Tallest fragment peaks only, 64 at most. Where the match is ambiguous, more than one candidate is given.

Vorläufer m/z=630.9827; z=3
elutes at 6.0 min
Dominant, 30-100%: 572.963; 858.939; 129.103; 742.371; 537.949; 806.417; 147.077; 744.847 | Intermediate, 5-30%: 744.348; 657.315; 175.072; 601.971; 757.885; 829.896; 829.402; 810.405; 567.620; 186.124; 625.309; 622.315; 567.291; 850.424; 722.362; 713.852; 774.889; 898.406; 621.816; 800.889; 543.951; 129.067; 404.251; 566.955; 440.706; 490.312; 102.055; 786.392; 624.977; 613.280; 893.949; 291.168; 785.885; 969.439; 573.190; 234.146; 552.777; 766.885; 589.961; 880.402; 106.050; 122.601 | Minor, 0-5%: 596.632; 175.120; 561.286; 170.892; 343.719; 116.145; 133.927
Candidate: SSPAGTRETAGSRNDLGKS
ID confidence: high
Competing matches: n/a
Modified residues: none
Molecular formula: C74H127N27O31
Calculated monoisotopic mass: 1889.9191 Da
Precursor mass error: +3.8 ppm
Bonds covered: 8 of 18
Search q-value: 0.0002
Protein: UPF0251 protein DEACI_1024 (DEACI_1024, A0A8S0WWQ1)
Protein positions: 186-204
Observed mass: 1889.926 Da
Order not fixed by the main ion series: G5-D15
What each peak is: 106.050 y1 | 234.146 y2 | 291.168 y3 | 404.251 y4 | 774.889 y15++ | 810.405 y16++ | 858.939 y17++ | 572.963 y17+++ | 601.971 y18+++ | 175.072 b2 | 744.348 b15++ | 800.889 b16++ | 829.402 b17++ | 850.424 y17-NH3++ | 893.949 y18-NH3++ | 147.077 a2 | 624.977 precursor-H2O+++ | 625.309 precursor-NH3+++ | 102.055 immonium E | 744.847 b15++ M+1

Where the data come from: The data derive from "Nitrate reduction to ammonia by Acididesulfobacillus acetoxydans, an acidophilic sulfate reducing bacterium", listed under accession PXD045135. Source organism: Acididesulfobacillus acetoxydans. Experimental condition: strain: DSM 29876; material: cells; medium: anoxic basal medium with glycerol and yeast extract; time: mid-exponential phase; treatment: sulfate as electron acceptor (20 mM sulfate). Protease for the digest: trypsin. Tandem mass spectra were obtained on Orbitrap Exploris 480 by means of HCD fragmentation.